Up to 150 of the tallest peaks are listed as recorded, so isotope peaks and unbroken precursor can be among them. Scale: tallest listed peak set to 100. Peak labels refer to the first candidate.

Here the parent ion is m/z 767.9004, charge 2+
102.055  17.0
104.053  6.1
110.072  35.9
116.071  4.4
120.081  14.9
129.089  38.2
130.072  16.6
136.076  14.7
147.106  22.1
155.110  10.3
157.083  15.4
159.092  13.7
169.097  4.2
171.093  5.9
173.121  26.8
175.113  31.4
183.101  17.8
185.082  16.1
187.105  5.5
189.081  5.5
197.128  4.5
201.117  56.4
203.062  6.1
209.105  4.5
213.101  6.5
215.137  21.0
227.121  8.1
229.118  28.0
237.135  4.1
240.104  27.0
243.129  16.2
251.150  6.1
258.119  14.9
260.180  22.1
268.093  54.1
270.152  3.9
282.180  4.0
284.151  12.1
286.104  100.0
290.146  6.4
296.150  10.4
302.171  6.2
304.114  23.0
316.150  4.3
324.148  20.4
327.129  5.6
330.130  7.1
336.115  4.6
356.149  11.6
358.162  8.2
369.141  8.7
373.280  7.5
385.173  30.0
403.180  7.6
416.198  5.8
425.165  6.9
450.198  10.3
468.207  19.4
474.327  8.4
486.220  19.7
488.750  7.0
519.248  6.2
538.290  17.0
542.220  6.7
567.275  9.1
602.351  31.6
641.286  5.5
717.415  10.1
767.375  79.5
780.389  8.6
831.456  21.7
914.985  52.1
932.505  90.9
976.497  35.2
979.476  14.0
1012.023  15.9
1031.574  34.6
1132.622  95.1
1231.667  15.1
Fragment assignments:
b(2) 203.062
b(3)-H2O 286.104
int TVT 302.171
b(3) 304.114
y(3) 373.280
b(4)-H2O 385.173
b(4) 403.180
y(4) 474.327
b(5)-H2O 486.220
y(7) 717.415
y(8) 831.456
y(9) 932.505
y(10) 1031.574
y(11) 1132.622
Putative peptide: DSTVTVTNDGATILK
Probability correct: 99%
PTMs: none
Molecular formula: C64H111N17O26
Precursor error: -1.5 ppm
Matched intensity: 31%
Bond coverage: 9 of 14
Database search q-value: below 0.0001
Measured neutral mass: 1533.786 Da
Order taken from the database: D1-S2, D9-A11, I13-K15

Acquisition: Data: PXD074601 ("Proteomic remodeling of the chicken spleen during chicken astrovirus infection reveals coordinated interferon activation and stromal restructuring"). Origin (species): Gallus gallus. Experimental condition: strain: specific-pathogen-free White Leghorn; material: spleen; time: 4 days post-infection. The proteins underwent trypsin digestion. Instrument: Q Exactive.